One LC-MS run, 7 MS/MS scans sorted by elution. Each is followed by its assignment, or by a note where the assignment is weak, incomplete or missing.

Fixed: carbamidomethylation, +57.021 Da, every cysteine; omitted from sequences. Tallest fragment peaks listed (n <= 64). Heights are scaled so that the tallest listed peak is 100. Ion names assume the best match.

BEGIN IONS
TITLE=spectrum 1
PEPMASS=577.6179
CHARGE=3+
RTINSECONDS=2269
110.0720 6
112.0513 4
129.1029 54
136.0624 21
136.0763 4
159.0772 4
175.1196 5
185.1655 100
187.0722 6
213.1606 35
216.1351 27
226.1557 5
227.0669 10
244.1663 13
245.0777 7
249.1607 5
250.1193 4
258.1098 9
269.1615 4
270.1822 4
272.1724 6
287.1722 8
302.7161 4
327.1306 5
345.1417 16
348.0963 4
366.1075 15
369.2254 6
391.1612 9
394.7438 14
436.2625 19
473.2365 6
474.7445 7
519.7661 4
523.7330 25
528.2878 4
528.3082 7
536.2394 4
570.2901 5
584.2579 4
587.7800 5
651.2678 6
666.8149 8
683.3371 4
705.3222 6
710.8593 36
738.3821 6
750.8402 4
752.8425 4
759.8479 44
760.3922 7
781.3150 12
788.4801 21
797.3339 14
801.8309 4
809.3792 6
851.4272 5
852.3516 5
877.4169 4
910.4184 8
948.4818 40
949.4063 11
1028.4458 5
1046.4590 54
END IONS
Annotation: 244.1663 = y2, 781.3150 = y7, 391.1612 = y7++, 852.3516 = y8, 949.4063 = y9, 1046.4590 = y10, 523.7330 = y10++, 587.7800 = y11++, 666.8149 = y13++, 759.8479 = y15++, 809.3792 = y16++, 213.1606 = b2, 270.1822 = b3, 129.1029 = y1-H2O, 226.1557 = y2-H2O, 683.3371 = y7-H3PO4, 851.4272 = y9-H3PO4, 948.4818 = y10-H3PO4, 1028.4458 = y10-H2O, 474.7445 = y10-H3PO4++, 710.8593 = y15-H3PO4++, 750.8402 = y15-H2O++, 760.3922 = y16-H3PO4++, 185.1655 = a2, 159.0772 = int(AS), 187.0722 = int(GE), 216.1351 = int(SK), 258.1098 = int(GEA), 269.1615 = int(ASK-H2O), 287.1722 = int(ASK), 345.1417 = int(GEAS)
Plausible peptides: {"LVGEASKPPAPSEGS(ph)PK": "high", "LVGEASKPPAPS(ph)EGSPK": "very low"}
Too few site-determining ions to place the modification firmly.
Modifications: phosphorylation on S15
Calculated mass: 1729.8288 Da
Bonds covered: 10 of 16
Source protein: Calmodulin-regulated spectrin-associated protein 3 (CAMSAP3, Q9P1Y5)
Termini: one end was not made by the enzyme

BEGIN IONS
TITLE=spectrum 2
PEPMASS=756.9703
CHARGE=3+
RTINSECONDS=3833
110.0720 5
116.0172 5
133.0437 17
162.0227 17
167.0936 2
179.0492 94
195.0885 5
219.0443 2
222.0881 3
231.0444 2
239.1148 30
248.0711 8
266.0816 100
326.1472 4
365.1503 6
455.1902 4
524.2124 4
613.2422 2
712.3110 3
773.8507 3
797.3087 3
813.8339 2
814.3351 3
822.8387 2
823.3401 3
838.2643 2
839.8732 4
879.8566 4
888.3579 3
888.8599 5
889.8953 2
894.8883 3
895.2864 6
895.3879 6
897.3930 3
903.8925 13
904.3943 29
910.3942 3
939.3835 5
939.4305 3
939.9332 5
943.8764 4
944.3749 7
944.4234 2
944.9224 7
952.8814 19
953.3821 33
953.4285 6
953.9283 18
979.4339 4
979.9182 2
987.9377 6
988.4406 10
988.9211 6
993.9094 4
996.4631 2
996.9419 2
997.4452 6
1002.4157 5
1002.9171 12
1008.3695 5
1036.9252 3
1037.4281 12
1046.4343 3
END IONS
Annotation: 179.0492 = y1, 266.0816 = y2, 365.1503 = y3, 239.1148 = b2, 326.1472 = b3, 455.1902 = b4, 838.2643 = b7, 895.2864 = b8, 1008.3695 = b9, 822.8387 = b15++, 888.3579 = b16++, 952.8814 = b17++, 1002.4157 = b18++, 248.0711 = y2-H2O, 524.2124 = b5-H3PO4, 797.3087 = b8-H3PO4, 910.3942 = b9-H3PO4, 773.8507 = b15-H3PO4++, 813.8339 = b15-H2O++, 903.8925 = b17-H3PO4++, 943.8764 = b17-H2O++, 944.3749 = b17-NH3++, 953.4285 = b18-H3PO4++, 993.9094 = b18-NH3++, 996.9419 = b19-H3PO4++, 1036.9252 = b19-H2O++, 1037.4281 = b19-NH3++, 110.0720 = H immonium, 133.0437 = C(cam) immonium, 814.3351 = b15-H2O++ M+1, 823.3401 = b15++ M+1, 888.8599 = b16++ M+1, 953.3821 = b17++ M+1, 1002.9171 = b18++ M+1
Plausible peptides: {"THSES(ph)SEGLGQVNHTMEVSC": "moderate", "THSESS(ph)EGLGQVNHTMEVSC": "very low"}
Too few site-determining ions to place the modification firmly.
Source protein: Protein NDRG4 (NDRG4, Q9ULP0)

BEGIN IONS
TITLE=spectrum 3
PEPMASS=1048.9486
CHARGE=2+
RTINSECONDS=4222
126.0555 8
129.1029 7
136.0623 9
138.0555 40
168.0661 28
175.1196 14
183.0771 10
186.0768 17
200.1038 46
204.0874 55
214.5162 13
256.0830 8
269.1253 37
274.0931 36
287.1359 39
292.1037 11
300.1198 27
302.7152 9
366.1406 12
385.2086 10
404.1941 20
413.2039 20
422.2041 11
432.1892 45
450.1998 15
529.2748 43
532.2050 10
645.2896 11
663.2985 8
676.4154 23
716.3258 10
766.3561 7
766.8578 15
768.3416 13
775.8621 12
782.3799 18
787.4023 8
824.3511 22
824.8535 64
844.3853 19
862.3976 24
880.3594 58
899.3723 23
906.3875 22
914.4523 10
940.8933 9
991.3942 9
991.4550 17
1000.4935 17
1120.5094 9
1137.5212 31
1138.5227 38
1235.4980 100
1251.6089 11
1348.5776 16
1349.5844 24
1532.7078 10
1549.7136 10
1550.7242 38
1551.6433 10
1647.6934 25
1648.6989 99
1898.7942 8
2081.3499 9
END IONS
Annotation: 175.1196 = y1, 529.2748 = y4, 880.3594 = y7, 1235.4980 = y10, 1348.5776 = y11, 1647.6934 = y14, 824.3511 = y14++, 200.1038 = b2, 287.1359 = b3, 450.1998 = b4, 862.3976 = b8, 782.3799 = y7-H3PO4, 991.3942 = y8-H2O, 1137.5212 = y10-H3PO4, 1549.7136 = y14-H3PO4, 940.8933 = y16-NH3++, 183.0771 = b2-NH3, 269.1253 = b3-H2O, 432.1892 = b4-H2O, 844.3853 = b8-H2O, 422.2041 = a4, 300.1198 = int(PSD), 413.2039 = int(PSDL), 1138.5227 = y10-H3PO4 M+1, 1349.5844 = y11 M+1
Plausible peptides: {"AQSYPSDLPEEPSS(ph)PQER": "moderate", "AQSYPSDLPEEPS(ph)SPQER": "very low"}
Too few site-determining ions to place the modification firmly.
Source protein: Microtubule-associated protein 2 (MAP2, P11137)

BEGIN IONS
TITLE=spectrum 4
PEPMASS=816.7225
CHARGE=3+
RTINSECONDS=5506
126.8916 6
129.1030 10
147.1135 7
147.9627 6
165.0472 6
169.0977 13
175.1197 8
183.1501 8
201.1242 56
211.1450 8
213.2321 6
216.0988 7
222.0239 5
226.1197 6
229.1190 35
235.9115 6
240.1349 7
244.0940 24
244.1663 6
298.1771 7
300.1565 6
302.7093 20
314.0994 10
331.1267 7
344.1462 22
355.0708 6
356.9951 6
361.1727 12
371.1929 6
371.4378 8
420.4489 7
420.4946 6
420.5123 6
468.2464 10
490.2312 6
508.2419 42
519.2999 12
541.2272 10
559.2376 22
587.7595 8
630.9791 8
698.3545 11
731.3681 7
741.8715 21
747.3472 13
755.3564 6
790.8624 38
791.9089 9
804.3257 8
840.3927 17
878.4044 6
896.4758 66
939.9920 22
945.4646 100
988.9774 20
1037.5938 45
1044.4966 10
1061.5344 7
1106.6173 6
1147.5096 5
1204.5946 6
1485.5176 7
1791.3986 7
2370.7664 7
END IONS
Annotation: 147.1135 = y1, 1037.5938 = y9, 519.2999 = y9++, 1204.5946 = y10, 747.3472 = y13++, 790.8624 = y14++, 840.3927 = y15++, 945.4646 = y17++, 988.9774 = y18++, 229.1190 = b2, 344.1462 = b3, 559.2376 = b5, 129.1030 = y1-H2O, 1106.6173 = y10-H3PO4, 698.3545 = y13-H3PO4++, 741.8715 = y14-H3PO4++, 896.4758 = y17-H3PO4++, 939.9920 = y18-H3PO4++, 1044.4966 = y19-NH3++, 1061.5344 = y20-H3PO4++, 541.2272 = b5-H2O, 201.1242 = a2, 169.0977 = int(PA), 183.1501 = int(PL-CO), 211.1450 = int(PL), 216.0988 = int(QS), 226.1197 = int(PQ), 244.0940 = int(DQ), 298.1771 = int(SPL), 331.1267 = int(DQS), 361.1727 = int(VSSS)
Plausible peptides: {"DLDQSPLVSSSDS(ph)PPRPQPAFK": "high"}
Modifications: phosphorylation on S13
Calculated mass: 2447.1370 Da
Bonds covered: 10 of 21
Source protein: Reticulon-4 (RTN4, Q9NQC3)
Termini: one end was not made by the enzyme

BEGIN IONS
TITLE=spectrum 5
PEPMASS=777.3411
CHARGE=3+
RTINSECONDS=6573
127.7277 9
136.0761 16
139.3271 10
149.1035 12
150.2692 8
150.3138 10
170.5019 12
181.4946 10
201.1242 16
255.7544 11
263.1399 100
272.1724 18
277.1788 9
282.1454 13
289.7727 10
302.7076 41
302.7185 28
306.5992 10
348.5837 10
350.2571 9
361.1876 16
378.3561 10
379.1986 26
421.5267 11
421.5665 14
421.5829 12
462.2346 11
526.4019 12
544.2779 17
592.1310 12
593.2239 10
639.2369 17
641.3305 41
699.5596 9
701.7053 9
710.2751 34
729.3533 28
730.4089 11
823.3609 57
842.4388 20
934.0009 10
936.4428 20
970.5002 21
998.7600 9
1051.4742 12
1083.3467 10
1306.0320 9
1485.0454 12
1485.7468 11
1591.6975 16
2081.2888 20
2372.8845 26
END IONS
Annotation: 263.1399 = y2, 544.2779 = y5, 641.3305 = y6, 639.2369 = b5, 710.2751 = b6, 823.3609 = b7, 936.4428 = b8, 1051.4742 = b9, 1591.6975 = b14-H3PO4, 282.1454 = int(PPS), 379.1986 = int(PPPS)
Plausible peptides: {"HEDEQALLDQNS(ph)QTPPPSPF": "moderate", "HEDEQALLDQNSQT(ph)PPPSPF": "very low"}
Too few site-determining ions to place the modification firmly.
Source protein: E3 ubiquitin-protein ligase MYCBP2 (MYCBP2, O75592)

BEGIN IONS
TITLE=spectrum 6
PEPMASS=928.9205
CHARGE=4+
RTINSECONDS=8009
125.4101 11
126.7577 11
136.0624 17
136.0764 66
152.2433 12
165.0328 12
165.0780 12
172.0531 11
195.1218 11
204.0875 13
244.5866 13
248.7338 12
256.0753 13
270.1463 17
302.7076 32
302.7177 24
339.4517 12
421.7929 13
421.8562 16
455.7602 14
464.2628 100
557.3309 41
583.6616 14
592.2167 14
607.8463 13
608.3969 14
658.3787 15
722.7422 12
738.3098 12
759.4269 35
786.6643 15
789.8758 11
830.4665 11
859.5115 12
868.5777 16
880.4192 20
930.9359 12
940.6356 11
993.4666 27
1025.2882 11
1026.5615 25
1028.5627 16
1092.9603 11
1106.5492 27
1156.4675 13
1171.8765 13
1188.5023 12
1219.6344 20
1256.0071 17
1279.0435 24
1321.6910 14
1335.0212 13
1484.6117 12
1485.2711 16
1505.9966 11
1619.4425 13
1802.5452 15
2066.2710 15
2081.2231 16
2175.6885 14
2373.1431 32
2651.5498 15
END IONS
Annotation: 195.1218 = y3++, 557.3309 = y5, 658.3787 = y6, 759.4269 = y7, 830.4665 = y8, 464.2628 = y9++, 993.4666 = b10, 1106.5492 = b11, 1219.6344 = b12, 270.1463 = int(PAT), 136.0764 = Y immonium
Plausible peptides: {"GHDLSPLASDILTNTSGSMDEGDDY(ph)LPATTPALEK with an M+1 precursor": "very low", "GHDLSPLASDILTNTS(ph)GSMDEGDDYLPATTPALEK with an M+1 precursor": "very low", "GHDLSPLASDILTNTSGS(ph)MDEGDDYLPATTPALEK with an M+1 precursor": "very low", "GHDLSPLASDILT(ph)N(deam)TSGSMDEGDDYLPATTPALEK": "very low"}

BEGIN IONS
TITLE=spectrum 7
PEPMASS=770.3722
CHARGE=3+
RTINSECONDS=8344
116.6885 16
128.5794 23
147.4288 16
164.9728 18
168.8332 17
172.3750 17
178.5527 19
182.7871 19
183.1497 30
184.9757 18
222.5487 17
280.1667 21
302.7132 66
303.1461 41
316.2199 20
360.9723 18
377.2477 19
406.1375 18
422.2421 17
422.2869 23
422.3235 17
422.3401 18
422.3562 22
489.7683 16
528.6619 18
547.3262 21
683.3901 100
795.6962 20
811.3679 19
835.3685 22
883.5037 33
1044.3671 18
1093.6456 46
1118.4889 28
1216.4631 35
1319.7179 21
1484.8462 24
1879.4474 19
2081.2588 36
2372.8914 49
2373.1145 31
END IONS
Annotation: 303.1461 = y2, 683.3901 = y6, 883.5037 = y8, 1093.6456 = y10, 547.3262 = y10++, 1216.4631 = b15, 835.3685 = b12-H3PO4, 1118.4889 = b15-H3PO4
Plausible peptides: {"GGGGGGS(ph)PGPTAGPEPLSLPGILHF": "moderate", "GGGGGGSPGPT(ph)AGPEPLSLPGILHF": "very low"}
Too few site-determining ions to place the modification firmly.
Source protein: Striatin-4 (STRN4, Q9NRL3)

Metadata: The sample is from Homo sapiens. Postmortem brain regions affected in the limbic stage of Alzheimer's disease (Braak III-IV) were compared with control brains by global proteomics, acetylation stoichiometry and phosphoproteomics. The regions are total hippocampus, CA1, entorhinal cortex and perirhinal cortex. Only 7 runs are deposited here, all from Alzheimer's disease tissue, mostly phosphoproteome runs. Experimental condition: material: brain tissue, perirhinal cortex; clinical group: Alzheimer's disease (Braak stage III-IV); extract: Fe(III)-IMAC phosphopeptide enrichment. The protease here was trypsin. Which instrument and fragmentation? Q Exactive HF and HCD.